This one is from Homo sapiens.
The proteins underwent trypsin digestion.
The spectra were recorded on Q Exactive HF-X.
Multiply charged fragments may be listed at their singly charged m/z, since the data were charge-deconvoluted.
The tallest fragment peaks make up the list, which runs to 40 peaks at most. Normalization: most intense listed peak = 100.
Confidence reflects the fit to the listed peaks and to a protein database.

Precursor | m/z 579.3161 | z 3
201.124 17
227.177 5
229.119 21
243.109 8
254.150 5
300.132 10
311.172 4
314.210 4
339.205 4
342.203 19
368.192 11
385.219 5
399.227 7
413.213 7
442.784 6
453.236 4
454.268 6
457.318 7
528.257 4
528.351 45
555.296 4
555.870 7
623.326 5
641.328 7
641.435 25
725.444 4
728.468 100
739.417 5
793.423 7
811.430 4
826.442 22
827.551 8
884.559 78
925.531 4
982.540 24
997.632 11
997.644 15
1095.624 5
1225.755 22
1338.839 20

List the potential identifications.
GGGQLDLLGVSLAS[Phospho]LKK
Confidence: 99%

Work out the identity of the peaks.
- 201.124: int SL
- 227.177: int LL
- 229.119: int LD
- 243.109: int GGQ
- 300.132: b4
- 342.203: int LDL
- 385.219: a5
- 399.227: int DLLG
- 413.213: b5
- 442.784: y9-H3PO4++
- 457.318: y4-H3PO4
- 528.351: y5-H3PO4
- 555.296: y4
- 555.870: y11-H3PO4++
- 623.326: b7-H2O
- 641.328: b7
- 641.435: y6-H3PO4
- 728.468: y7-H3PO4
- 739.417: y6
- 793.423: b9-H2O
- 811.430: b9
- 826.442: y7
- 827.551: y8-H3PO4
- 884.559: y9-H3PO4
- 982.540: y9
- 997.644: y10-H3PO4
- 1095.624: y10
- 1225.755: y12-H3PO4
- 1338.839: y13-H3PO4

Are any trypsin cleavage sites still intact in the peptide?
After K16; 1 in total.